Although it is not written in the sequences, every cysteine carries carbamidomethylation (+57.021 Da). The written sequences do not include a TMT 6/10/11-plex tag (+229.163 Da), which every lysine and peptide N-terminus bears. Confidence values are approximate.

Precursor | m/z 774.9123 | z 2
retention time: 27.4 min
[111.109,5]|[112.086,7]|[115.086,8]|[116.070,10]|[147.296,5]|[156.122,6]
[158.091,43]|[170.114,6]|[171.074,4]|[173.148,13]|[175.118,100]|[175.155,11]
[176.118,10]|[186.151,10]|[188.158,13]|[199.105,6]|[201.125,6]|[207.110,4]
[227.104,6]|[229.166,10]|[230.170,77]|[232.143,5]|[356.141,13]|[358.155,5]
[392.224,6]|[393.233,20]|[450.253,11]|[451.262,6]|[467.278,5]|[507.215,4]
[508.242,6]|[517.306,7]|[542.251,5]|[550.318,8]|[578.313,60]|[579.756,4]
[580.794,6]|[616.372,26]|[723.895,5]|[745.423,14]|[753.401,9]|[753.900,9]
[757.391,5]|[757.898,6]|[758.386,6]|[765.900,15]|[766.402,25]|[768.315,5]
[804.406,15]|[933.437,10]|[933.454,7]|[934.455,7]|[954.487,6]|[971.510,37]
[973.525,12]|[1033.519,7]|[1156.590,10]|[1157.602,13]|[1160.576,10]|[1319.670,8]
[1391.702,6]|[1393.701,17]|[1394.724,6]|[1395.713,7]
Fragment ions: 112.086 is immonium R-NH3 | 158.091 is y1-NH3 | 175.118 is y1 | 230.170 is intact tag | 356.141 is internal-PEE | 393.233 is b1 | 450.253 is b2 | 517.306 is y5 | 550.318 is a3 | 578.313 is b3 | 616.372 is y6 | 745.423 is y7 | 765.900 is p-H2O 2+ | 766.402 is p-NH3 2+ | 804.406 is b5 | 933.454 is b6 | 934.455 is b6 isotope | 954.487 is y9-NH3 | 971.510 is y9 | 1156.590 is y11 | 1157.602 is y11 isotope | 1160.576 is b9
Ranking:
1. YGQPEEVAGLTR (prob. 0.99)
Modifications: only the fixed ones | Calculated mass: 1547.8147 Da | Mass error: -3.0 ppm | Cleavages seen: 8 of 11 | Precursor neutral mass: 1547.810 Da

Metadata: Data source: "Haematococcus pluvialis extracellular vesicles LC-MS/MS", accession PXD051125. Sample details: organism: Haematococcus pluvialis; material: extracellular vesicles from culture medium; treatment: high light (350 µmol/m2/s) and sodium acetate (45 mM) stress; extract: exosome protein extraction kit, tryptic peptides; method: TMT labelling, HPLC fractionation, LC-MS/MS. Peptides were produced with trypsin as the protease.